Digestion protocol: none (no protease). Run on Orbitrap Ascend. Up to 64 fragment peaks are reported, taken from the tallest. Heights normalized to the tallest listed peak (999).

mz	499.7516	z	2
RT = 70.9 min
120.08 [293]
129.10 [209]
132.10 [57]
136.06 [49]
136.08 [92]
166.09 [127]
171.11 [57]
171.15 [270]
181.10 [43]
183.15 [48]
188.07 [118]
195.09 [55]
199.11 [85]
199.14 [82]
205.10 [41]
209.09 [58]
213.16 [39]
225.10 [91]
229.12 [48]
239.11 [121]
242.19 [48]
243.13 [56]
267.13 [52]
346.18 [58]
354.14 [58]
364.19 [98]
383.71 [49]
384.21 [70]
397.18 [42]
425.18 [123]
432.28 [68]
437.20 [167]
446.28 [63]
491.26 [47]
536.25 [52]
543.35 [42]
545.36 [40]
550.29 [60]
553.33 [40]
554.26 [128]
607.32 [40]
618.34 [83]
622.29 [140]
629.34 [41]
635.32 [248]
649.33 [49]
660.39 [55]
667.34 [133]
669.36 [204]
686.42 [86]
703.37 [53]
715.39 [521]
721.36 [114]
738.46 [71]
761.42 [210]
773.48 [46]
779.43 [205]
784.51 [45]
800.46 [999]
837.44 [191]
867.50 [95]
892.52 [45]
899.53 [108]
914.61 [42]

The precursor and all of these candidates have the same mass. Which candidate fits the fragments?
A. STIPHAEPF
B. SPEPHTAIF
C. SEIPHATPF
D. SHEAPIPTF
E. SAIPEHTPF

The answer is SHEAPIPTF, option D.

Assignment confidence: very strong, 99%
Matched peaks: Imm-F 120.08, b6 635.32, y1 166.09, b4 425.18, y3 364.19, b2 225.10, y3-H2O 346.18, b3 354.14, y2 267.13, a4 397.18, a6 607.32